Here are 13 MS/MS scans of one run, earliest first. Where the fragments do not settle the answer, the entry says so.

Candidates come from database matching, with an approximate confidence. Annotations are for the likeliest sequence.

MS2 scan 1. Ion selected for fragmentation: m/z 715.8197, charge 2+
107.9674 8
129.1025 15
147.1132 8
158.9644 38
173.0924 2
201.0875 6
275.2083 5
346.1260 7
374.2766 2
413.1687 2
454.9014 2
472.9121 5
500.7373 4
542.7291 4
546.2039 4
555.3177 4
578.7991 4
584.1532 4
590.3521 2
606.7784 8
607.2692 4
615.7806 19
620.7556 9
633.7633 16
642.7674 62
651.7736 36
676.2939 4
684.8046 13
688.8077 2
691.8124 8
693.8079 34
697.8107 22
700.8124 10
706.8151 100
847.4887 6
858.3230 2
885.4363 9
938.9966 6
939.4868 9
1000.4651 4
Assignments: 147.1132 (y1 +K) | 275.2083 (y2 +K) | 374.2766 (y3 +V) | 590.3521 (y5 +SE) | 885.4363 (y7 +KE(ca)) | 1000.4651 (y8 +D) | 500.7373 (y8++) | 615.7806 (y10++ +TE) | 201.0875 (b2 +AE) | 546.2039 (b5 +TED) | 642.7674 (b11++) | 129.1025 (y1-H2O) | 606.7784 (y10-H2O++) | 607.2692 (y10-NH3++) | 413.1687 (b4-H2O) | 633.7633 (b11-H2O++) | 173.0924 (a2) | 706.8151 (p-H2O++) | 346.1260 (int TED)
Candidate: AETEDKESEVKK + a calcium ion in place of two protons (+37.947 Da) (site open) 90%

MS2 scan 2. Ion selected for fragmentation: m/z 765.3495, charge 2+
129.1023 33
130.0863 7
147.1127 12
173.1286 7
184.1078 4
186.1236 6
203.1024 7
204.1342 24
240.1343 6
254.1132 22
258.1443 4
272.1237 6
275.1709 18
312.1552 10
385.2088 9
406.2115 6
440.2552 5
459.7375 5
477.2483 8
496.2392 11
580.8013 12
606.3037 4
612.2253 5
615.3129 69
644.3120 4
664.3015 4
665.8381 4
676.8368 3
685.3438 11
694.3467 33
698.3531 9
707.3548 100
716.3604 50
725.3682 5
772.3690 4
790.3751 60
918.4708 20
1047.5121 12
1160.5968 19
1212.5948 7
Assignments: 147.1127 (y1 +K) | 204.1342 (y2 +G) | 275.1709 (y3 +A) | 406.2115 (y4 +M) | 477.2483 (y5 +A) | 790.3751 (y8 +PSE) | 918.4708 (y9 +K) | 459.7375 (y9++) | 1047.5121 (y10 +E) | 1160.5968 (y11 +L) | 580.8013 (y11++) | 664.3015 (y12++ +S(ph)) | 203.1024 (b2 +TT) | 612.2253 (b5 +S(ph)LE) | 129.1023 (y1-H2O) | 130.0863 (y1-NH3) | 186.1236 (y2-H2O) | 258.1443 (y3-NH3) | 772.3690 (y8-H2O) | 615.3129 (y12-H3PO4++) | 665.8381 (y13-H3PO4++) | 272.1237 (b3-H3PO4) | 385.2088 (b4-H3PO4) | 716.3604 (p-H3PO4++)
Candidate: TTS(ph)LEKPSEAMAGK 99%

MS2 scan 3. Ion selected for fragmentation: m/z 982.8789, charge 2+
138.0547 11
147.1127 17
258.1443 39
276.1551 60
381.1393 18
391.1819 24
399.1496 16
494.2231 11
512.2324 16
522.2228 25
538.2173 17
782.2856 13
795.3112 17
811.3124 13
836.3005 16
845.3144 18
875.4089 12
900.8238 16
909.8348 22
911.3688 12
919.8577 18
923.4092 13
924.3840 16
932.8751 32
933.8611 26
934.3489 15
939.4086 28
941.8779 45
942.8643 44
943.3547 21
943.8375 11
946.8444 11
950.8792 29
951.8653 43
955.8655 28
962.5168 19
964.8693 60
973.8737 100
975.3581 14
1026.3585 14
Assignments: 147.1127 (y1 +K) | 276.1551 (y2 +E) | 391.1819 (y3 +D) | 538.2173 (y4 +M(ox)) | 811.3124 (y7 +GTD) | 939.4086 (y8 +K) | 782.2856 (b7) | 1026.3585 (b9 +ED) | 845.3144 (b15++) | 909.8348 (b16++ +E) | 258.1443 (y2-H2O) | 875.4089 (y8-CH4SO) | 399.1496 (b4-H2O) | 512.2324 (b5-H2O) | 836.3005 (b15-H2O++) | 900.8238 (b16-H2O++) | 950.8792 (p-CH4SO++) | 973.8737 (p-H2O++)
Candidate: EEGTLVDEDKGTDM(ox)DEK with a calcium ion in place of two protons (+37.947 Da) (unlocalised) 40%

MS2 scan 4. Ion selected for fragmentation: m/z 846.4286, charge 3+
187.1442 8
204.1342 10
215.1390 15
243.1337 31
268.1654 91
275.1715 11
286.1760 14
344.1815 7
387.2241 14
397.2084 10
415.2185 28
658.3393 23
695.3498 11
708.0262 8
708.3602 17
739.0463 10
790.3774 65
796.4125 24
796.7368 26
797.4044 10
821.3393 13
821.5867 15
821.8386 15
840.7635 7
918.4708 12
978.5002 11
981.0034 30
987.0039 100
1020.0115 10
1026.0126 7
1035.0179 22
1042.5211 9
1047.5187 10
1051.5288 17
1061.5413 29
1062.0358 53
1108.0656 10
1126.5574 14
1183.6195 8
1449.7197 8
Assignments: 204.1342 (y2 +GK) | 275.1715 (y3 +A) | 790.3774 (y8) | 918.4708 (y9 +K) | 1047.5187 (y10 +E) | 1449.7197 (y14) | 1062.0358 (y19++) | 1126.5574 (y20++ +E) | 286.1760 (b3 +ATI) | 415.2185 (b4 +E) | 268.1654 (b3-H2O) | 397.2084 (b4-H2O) | 387.2241 (a4) | 344.1815 (int TIE)
Candidate: ATIEPTANK(hex)TTSLEKPSEAMAGK 30%

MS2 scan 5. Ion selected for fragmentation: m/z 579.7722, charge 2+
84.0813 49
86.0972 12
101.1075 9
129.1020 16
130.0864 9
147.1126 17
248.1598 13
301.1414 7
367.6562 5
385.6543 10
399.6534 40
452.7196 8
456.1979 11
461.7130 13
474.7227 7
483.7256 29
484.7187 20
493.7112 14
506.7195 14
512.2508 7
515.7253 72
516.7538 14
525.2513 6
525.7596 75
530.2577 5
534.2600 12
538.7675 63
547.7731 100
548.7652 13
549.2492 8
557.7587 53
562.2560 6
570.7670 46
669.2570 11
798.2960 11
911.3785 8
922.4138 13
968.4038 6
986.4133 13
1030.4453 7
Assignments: 147.1126 (y1 +K) | 248.1598 (y2 +T) | 669.2570 (b5) | 798.2960 (b6 +E) | 911.3785 (b7 +L) | 129.1020 (y1-H2O) | 130.0864 (y1-NH3) | 547.7731 (p-CH4SO++) | 570.7670 (p-H2O++) | 84.0813 (K-NH3 immonium) | 86.0972 (L/I immonium) | 101.1075 (K immonium)
Candidate: M(ox)IIQEELTK and a calcium ion in place of two protons (+37.947 Da), position not fixed by the fragments 40%

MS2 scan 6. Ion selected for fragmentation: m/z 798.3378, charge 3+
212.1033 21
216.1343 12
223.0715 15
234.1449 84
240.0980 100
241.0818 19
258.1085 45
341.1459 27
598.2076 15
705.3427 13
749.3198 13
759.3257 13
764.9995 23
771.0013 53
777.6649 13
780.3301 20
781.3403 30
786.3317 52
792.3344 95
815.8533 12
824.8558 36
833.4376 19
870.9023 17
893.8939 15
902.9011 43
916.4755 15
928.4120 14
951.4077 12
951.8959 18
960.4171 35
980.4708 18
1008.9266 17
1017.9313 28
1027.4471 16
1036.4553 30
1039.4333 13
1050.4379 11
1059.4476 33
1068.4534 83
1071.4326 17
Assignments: 234.1449 (y2 +SK) | 705.3427 (y6) | 833.4376 (y7 +K) | 980.4708 (y8 +M(ox)) | 781.3403 (y13++) | 824.8558 (y14++ +S) | 902.9011 (y16++ +GV) | 960.4171 (y17++ +D) | 1017.9313 (y18++ +D) | 1068.4534 (y19++ +T) | 258.1085 (b2 +EQ) | 216.1343 (y2-H2O) | 916.4755 (y8-CH4SO) | 815.8533 (y14-H2O++) | 870.9023 (y16-CH4SO++) | 893.8939 (y16-H2O++) | 928.4120 (y17-CH4SO++) | 951.4077 (y17-H2O++) | 951.8959 (y17-NH3++) | 1008.9266 (y18-H2O++) | 1036.4553 (y19-CH4SO++) | 1059.4476 (y19-H2O++) | 240.0980 (b2-H2O) | 241.0818 (b2-NH3) | 341.1459 (b3-H2O) | 1071.4326 (b19-H2O++) | 792.3344 (p-H2O+++)
Candidate: EQTDDGVSVEDTVM(ox)KENVESK + a calcium ion in place of two protons (+37.947 Da) (site open) 90%

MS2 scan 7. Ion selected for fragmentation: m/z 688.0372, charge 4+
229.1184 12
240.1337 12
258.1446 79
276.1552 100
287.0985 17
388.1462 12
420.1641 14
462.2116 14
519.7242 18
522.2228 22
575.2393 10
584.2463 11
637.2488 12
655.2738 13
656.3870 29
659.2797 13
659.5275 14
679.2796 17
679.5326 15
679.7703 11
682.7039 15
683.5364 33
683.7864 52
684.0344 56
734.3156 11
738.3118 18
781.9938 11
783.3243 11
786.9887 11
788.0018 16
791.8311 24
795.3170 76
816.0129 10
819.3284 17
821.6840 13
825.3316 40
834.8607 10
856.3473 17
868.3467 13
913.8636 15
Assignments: 276.1552 (y2 +EK) | 522.2228 (y4 +MD) | 637.2488 (y5 +D) | 795.3170 (y7 +GT) | 462.2116 (y8++ +K) | 519.7242 (y9++ +D) | 584.2463 (y10++ +E) | 788.0018 (y21+++) | 821.6840 (y22+++ +T) | 659.2797 (y24++++ +GN) | 287.0985 (b3 +DGN) | 388.1462 (b4 +T) | 420.1641 (b8++) | 734.3156 (b14++) | 791.8311 (b15++ +D) | 856.3473 (b16++ +E) | 913.8636 (b17++ +D) | 786.9887 (b22+++) | 825.3316 (b23+++ +D) | 868.3467 (b24+++ +E) | 258.1446 (y2-H2O) | 575.2393 (y10-H2O++) | 783.3243 (b15-NH3++) | 683.5364 (p-H2O++++) | 683.7864 (p-NH3++++) | 659.5275 (y24++++ isotope) | 684.0344 (p-NH3++++ isotope)
Candidate: DGNTGDIKEEGTLVDEDKGTDMDEK with a calcium ion in place of two protons (+37.947 Da); the site is not settled 90%

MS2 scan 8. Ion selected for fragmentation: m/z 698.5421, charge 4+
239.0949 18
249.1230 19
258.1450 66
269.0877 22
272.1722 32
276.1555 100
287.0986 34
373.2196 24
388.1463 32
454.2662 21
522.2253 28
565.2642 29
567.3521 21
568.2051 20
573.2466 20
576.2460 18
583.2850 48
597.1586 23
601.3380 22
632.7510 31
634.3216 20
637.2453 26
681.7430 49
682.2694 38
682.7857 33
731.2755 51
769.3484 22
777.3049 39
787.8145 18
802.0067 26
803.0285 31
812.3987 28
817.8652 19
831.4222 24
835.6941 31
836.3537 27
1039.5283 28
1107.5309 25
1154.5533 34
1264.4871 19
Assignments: 276.1555 (y2 +EK) | 522.2253 (y4 +MD) | 637.2453 (y5 +D) | 681.7430 (y11++) | 731.2755 (y12++ +V) | 787.8145 (y13++ +L) | 802.0067 (y21+++) | 835.6941 (y22+++ +T) | 287.0986 (b3 +DGN) | 388.1463 (b4 +T) | 258.1450 (y2-H2O) | 777.3049 (y7-H3PO4) | 1264.4871 (y11-H3PO4) | 632.7510 (y11-H3PO4++) | 817.8652 (y15-H3PO4++) | 269.0877 (b3-H2O)
Candidate: DGNTGDIKEEGTLVDEDKGT(ph)DMDEK 85%

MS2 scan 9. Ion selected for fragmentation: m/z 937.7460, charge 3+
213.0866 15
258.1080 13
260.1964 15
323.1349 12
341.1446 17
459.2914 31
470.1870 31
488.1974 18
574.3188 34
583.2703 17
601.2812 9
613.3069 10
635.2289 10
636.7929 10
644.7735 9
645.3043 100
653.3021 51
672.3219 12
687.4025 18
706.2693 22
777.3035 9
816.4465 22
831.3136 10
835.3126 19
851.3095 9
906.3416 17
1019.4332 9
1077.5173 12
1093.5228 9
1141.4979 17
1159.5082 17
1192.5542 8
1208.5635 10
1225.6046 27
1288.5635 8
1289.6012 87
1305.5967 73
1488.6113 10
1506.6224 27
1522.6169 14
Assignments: 260.1964 (y2 +IK) | 459.2914 (y4 +AQ) | 574.3188 (y5 +D) | 687.4025 (y6 +I) | 816.4465 (y7 +E) | 1093.5228 (y9 +NM(diox)) | 1305.5967 (y11 +PD) | 653.3021 (y11++) | 488.1974 (b4) | 601.2812 (b5 +L) | 672.3219 (b6 +A) | 1159.5082 (b10) | 1506.6224 (b13 +M(ox)AE) | 1288.5635 (y11-NH3) | 213.0866 (b2-H2O) | 341.1446 (b3-H2O) | 470.1870 (b4-H2O) | 583.2703 (b5-H2O) | 1141.4979 (b10-H2O) | 644.7735 (b11-H2O++) | 1488.6113 (b13-H2O) | 258.1080 (int QE)
Candidate: ETQELAKDEDM(ox)AEPDNM(diox)EIDAQIK 85%

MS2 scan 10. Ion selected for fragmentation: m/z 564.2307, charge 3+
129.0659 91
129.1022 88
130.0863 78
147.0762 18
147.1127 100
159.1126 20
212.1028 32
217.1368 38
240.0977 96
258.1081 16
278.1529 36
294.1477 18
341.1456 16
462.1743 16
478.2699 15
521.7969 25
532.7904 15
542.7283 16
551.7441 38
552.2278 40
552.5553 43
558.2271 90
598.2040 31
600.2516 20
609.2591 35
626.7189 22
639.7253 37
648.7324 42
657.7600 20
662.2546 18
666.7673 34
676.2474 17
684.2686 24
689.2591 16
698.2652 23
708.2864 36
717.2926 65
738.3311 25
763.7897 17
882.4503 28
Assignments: 147.1127 (y1 +K) | 278.1529 (y2 +M) | 478.2699 (y4 +TV) | 551.7441 (y10++) | 609.2591 (y11++ +D) | 666.7673 (y12++ +D) | 717.2926 (y13++ +T) | 258.1081 (b2 +EQ) | 129.1022 (y1-H2O) | 130.0863 (y1-NH3) | 600.2516 (y11-H2O++) | 657.7600 (y12-H2O++) | 708.2864 (y13-H2O++) | 240.0977 (b2-H2O) | 341.1456 (b3-H2O) | 558.2271 (p-H2O+++)
Candidate: EQTDDGVSVEDTVMK with a calcium ion in place of two protons (+37.947 Da) (unlocalised) 90%

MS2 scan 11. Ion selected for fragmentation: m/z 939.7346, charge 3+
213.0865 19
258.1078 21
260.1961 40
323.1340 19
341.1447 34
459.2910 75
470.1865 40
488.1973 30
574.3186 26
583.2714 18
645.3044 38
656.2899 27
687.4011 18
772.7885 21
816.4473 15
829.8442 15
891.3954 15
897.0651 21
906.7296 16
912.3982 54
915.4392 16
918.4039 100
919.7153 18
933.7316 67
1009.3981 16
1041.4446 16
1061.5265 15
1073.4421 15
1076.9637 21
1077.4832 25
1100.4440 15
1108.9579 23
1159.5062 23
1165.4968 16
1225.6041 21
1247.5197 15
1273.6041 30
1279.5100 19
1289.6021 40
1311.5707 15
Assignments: 260.1961 (y2 +IK) | 459.2910 (y4 +AQ) | 574.3186 (y5 +D) | 687.4011 (y6 +I) | 816.4473 (y7 +E) | 1289.6021 (y11) | 645.3044 (y11++) | 829.8442 (y14++ +MAE(k)) | 1009.3981 (y17++ +DED) | 1073.4421 (y18++ +K) | 1108.9579 (y19++ +A) | 1165.4968 (y20++ +L) | 488.1973 (b4) | 915.4392 (b8) | 1159.5062 (b10 +ED) | 1279.5100 (b22++) | 1225.6041 (y11-CH4SO) | 1041.4446 (y18-CH4SO++) | 1076.9637 (y19-CH4SO++) | 1100.4440 (y19-NH3++) | 213.0865 (b2-H2O) | 341.1447 (b3-H2O) | 470.1865 (b4-H2O) | 583.2714 (b5-H2O) | 918.4039 (p-CH4SO+++) | 933.7316 (p-H2O+++) | 258.1078 (int QE)
Candidate: ETQELAKDEDMAEPDNM(ox)EIDAQIK and a potassium ion in place of a proton (+37.956 Da), position not fixed by the fragments 40%; alternatively ETQELAKDEDMAEP(ox)DNMEIDAQIK + a potassium ion in place of a proton (+37.956 Da) (site open) 35%; alternatively ETQELAKDEDM(ox)AEPDNMEIDAQIK plus a potassium ion in place of a proton (+37.956 Da), site not determined 15%

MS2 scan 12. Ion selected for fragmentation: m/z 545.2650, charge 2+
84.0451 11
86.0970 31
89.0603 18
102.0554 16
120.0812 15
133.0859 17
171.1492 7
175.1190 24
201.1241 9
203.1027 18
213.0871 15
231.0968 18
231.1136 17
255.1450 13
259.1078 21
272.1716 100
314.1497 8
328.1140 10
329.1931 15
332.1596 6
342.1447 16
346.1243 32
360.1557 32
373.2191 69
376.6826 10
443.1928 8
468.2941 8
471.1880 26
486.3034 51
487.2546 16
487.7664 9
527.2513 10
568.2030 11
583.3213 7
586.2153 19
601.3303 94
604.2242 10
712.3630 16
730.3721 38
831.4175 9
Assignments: 175.1190 (y1 +R) | 272.1716 (y2 +P) | 373.2191 (y3 +T) | 486.3034 (y4 +L) | 601.3303 (y5 +D) | 730.3721 (y6 +E) | 831.4175 (y7 +T) | 259.1078 (b2 +E(-h2o)F) | 360.1557 (b3 +T) | 604.2242 (b5 +ED) | 255.1450 (y2-NH3) | 468.2941 (y4-H2O) | 583.3213 (y5-H2O) | 712.3630 (y6-H2O) | 342.1447 (b3-H2O) | 471.1880 (b4-H2O) | 586.2153 (b5-H2O) | 84.0451 (a1) | 231.1136 (a2) | 332.1596 (a3) | 203.1027 (int TE-CO) | 213.0871 (int TE-H2O) | 231.0968 (int TE) | 328.1140 (int TED-H2O) | 346.1243 (int TED) | 86.0970 (L/I immonium) | 102.0554 (E immonium) | 120.0812 (F immonium)
Candidate: E(-h2o)FTEDLTPR 70%; alternatively EFT(-h2o)EDLTPR 10%

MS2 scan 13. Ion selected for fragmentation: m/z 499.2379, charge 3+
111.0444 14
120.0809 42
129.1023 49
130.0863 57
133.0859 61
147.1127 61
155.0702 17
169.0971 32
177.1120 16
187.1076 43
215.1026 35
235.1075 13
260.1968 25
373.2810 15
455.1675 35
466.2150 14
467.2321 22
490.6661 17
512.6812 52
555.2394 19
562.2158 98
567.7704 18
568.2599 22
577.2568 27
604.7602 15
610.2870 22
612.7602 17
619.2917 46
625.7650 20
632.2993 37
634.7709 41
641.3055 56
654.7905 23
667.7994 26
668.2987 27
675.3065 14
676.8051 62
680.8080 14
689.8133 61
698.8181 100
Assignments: 147.1127 (y1 +K) | 260.1968 (y2 +L) | 373.2810 (y3 +I) | 567.7704 (y10++) | 641.3055 (y11++ +F) | 698.8181 (y12++ +D) | 466.2150 (y12+++) | 215.1026 (b2 +VD) | 129.1023 (y1-H2O) | 130.0863 (y1-NH3) | 632.2993 (y11-H2O++) | 689.8133 (y12-H2O++) | 187.1076 (a2) | 235.1075 (int FS) | 120.0809 (F immonium)
Candidate: VDFSTATFTDILK plus a calcium ion in place of two protons (+37.947 Da), site not determined 90%

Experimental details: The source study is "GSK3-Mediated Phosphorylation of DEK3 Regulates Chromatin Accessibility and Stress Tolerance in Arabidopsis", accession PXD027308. The sample was prepared from Arabidopsis thaliana. Recorded for this sample: material: seedling nuclei; time: 10 days old; genotype: DEK3 T313D-GFP (phospho-mimic); treatment: GFP immunoprecipitation; extract: anti-GFP pull-down of cross-linked nuclear extract. Cleaved with trypsin. The mass spectrometer used was Q Exactive, with HCD as the fragmentation method.